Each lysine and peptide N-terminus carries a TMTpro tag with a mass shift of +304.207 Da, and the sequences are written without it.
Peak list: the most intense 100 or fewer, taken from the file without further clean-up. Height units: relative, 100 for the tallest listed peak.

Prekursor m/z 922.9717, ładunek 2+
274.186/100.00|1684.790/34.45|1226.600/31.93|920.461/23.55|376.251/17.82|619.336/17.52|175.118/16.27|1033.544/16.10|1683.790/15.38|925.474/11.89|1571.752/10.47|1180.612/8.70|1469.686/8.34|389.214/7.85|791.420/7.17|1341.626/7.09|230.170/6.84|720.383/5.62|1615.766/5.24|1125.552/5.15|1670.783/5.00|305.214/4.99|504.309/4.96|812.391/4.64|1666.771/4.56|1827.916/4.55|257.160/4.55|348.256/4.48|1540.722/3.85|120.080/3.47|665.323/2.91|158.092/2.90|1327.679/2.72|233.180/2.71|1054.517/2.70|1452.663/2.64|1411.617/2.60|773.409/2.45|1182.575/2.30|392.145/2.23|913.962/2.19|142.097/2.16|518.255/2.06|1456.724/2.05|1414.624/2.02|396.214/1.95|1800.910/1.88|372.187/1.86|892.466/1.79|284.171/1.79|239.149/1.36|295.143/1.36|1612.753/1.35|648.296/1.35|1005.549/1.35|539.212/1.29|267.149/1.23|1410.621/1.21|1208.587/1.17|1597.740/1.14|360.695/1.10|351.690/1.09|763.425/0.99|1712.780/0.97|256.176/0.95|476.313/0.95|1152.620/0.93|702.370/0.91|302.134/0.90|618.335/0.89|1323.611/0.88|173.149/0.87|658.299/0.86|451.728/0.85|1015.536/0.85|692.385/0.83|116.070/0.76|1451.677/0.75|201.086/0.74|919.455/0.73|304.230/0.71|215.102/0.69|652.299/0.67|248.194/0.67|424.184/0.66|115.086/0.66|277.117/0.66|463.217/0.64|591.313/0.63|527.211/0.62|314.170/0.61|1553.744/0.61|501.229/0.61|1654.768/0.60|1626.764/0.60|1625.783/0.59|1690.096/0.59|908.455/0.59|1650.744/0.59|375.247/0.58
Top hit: AQDTAELFFEDVR
ID confidence: 0.99
Next best: -
Mods: only the fixed ones | Chemical formula: C76[13C]7H126N18[15N]2O27 | Theoretical neutral mass: 1843.9277 Da | From protein: Long-chain specific acyl-CoA dehydrogenase, mitochondrial (Acadl, P51174) | Location: 255-267 | Observed mass: 1843.929 Da | Order taken from the database: none
Matched peaks:
y2+ 274.186
y10+ 1226.600
b6+ 920.461
b1+ 376.251
b3+ 619.336
y1+ 175.118
b7+ 1033.544
y7+ 925.474
b11+ 1571.752
b8+ 1180.612
y12+ 1469.686
y3+ 389.214
b5+ 791.420
y11+ 1341.626
b4+ 720.383
y9+ 1125.552
intact tag 305.214
b2+ 504.309
y6+ 812.391
y2-NH3+ 257.160
a1+ 348.256
Imm-F 120.080
y5+ 665.323
y1-NH3+ 158.092
b9+ 1327.679
y8+ 1054.517
y12-NH3+ 1452.663
b5-H2O+ 773.409
internal FED 392.145
parent-H2O++ 913.962
y4+ 518.255
b10+ 1456.724
y3-NH3+ 372.187
a6+ 892.466
internal FF 295.143
y5-NH3+ 648.296
a7+ 1005.549
internal FFED 539.212
internal FF-CO 267.149
y10-H2O+ 1208.587
a5+ 763.425
y2-H2O+ 256.176
a2+ 476.313
a8+ 1152.620
b4-H2O+ 702.370
internal TAE 302.134
y11-H2O+ 1323.611
b7-H2O+ 1015.536
a4+ 692.385
y12-H2O+ 1451.677
internal AE 201.086
internal DV 215.102
internal FFE 424.184
internal FE 277.117
internal AEL 314.170
b11-H2O+ 1553.744
y4-NH3+ 501.229
y7-NH3+ 908.455

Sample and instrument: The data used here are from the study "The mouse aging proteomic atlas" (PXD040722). In terms of species, the sample is from Mus musculus. Recorded for this sample: strain: C57BL/6J; genotype: wild type; mixed in run: ages 6, 15, 24 and 30 months. enzyme=trypsin. MS instrument: Orbitrap Fusion Lumos.